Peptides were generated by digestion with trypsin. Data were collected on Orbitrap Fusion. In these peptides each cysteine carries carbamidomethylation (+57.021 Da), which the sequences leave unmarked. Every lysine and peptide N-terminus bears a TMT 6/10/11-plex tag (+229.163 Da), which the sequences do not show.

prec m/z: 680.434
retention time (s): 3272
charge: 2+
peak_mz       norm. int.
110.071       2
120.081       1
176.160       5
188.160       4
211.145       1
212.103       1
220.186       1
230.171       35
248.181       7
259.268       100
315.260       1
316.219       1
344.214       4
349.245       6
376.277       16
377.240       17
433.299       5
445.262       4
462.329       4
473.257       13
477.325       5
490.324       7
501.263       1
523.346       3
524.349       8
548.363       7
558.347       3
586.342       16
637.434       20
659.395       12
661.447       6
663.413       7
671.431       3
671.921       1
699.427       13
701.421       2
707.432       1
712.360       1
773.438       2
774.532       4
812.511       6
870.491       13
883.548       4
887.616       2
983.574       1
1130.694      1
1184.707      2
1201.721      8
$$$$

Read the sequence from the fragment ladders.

The precursor at m/z 680.434 with charge 2+ has a neutral mass of 1358.853 Da.

y ladder, starting at 19.018 for water plus a proton, read from the C-terminus:
y1 376.277: +357.259 = K(+229.16)
y2 477.325: +101.048 = T
y3 548.363: +71.038 = A
y4 661.447: +113.084 = L/I
y5 774.532: +113.085 = L/I
y6 887.616: +113.084 = L/I
Beyond the last y ion, up to the whole peptide (MH+): 472.24 = a gap (could be D + Q, or E + N, or G + W, after taking off the terminal +229.16, in either order)

We read the b series from the N-terminus, starting from a proton (1.007):
b1 344.214: +343.207 = N with the terminal +229.16
b2 473.257: +129.043 = E
b3 586.342: +113.085 = L/I
b4 699.427: +113.085 = L/I
b5 812.511: +113.084 = L/I
b6 883.548: +71.037 = A
The whole peptide (MH+ - H2O) lies 458.30 above the last b ion, matching a gap (could be K(+229.16) + T, in either order)

Match: NELIIATK, calculated mass 1358.854 Da. The ladders do not distinguish L from I.

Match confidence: very strong, 99%
Fragment matches:
230.171	whole tag
316.219	a_1
344.214	b_1
376.277	y_1
445.262	a_2
473.257	b_2
477.325	y_2
548.363	y_3
558.347	a_3
586.342	b_3
661.447	y_4
671.431	precursor-18^2
671.921	precursor-17^2
699.427	b_4
774.532	y_5
812.511	b_5
883.548	b_6
887.616	y_6
Probably mixed in: FIPNPEGK, 2+, precursor 680.40. Ions: y_2 433.299, b_2 490.324, y_4 659.395, b_4 701.421, y_5 773.438, y_6 870.491, y_7 983.574